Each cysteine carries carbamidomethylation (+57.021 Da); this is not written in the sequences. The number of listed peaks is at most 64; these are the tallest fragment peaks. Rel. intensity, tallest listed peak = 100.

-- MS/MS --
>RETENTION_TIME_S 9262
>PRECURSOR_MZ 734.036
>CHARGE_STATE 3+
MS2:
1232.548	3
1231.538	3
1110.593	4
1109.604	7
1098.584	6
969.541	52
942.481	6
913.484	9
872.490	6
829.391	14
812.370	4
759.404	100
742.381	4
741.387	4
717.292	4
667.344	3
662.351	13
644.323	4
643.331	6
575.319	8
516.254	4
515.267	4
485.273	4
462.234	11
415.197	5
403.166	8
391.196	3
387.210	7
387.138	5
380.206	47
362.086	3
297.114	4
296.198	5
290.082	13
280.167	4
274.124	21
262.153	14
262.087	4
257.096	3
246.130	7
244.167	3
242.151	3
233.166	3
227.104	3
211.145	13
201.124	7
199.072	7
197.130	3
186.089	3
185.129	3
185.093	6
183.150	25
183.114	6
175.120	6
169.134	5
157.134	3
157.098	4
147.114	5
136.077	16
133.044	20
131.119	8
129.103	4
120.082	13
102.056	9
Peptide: LCLQQGQ(deam)LCEPLPSLAESR (prob. 60%) or LCLQQ(deam)GQLCEPLPSLAESR (prob. 25%) or LCLQ(deam)QGQLCEPLPSLAESR (prob. 15%)
The peaks do not settle the modification site.
Marked peaks (best match):
175.120 → y1
262.153 → y2
391.196 → y3
462.234 → y4
575.319 → y5
662.351 → y6
759.404 → y7
380.206 → y7²⁺
872.490 → y8
969.541 → y9
485.273 → y9²⁺
1098.584 → y10
274.124 → b2
387.210 → b3
515.267 → b4
643.331 → b5
829.391 → b7
942.481 → b8
741.387 → y7-H2O
742.381 → y7-NH3
812.370 → b7-NH3
246.130 → a2
157.098 → int. PS-CO
157.134 → int. LA-CO
183.114 → int. SL-H2O
183.150 → int. PL-CO
185.093 → int. PS
185.129 → int. LA
186.089 → int. QG
201.124 → int. SL
211.145 → int. PL
227.104 → int. EP
242.151 → int. LQ
262.087 → int. CE-CO
290.082 → int. CE
387.138 → int. CEP
403.166 → int. Q(deam)LC
102.056 → immonium E
133.044 → immonium C(cam)

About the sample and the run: The material is from Homo sapiens. Sample conditions: method: Q Exactive, LC-MS/MS. Digested with trypsin. Dissociation method: HCD.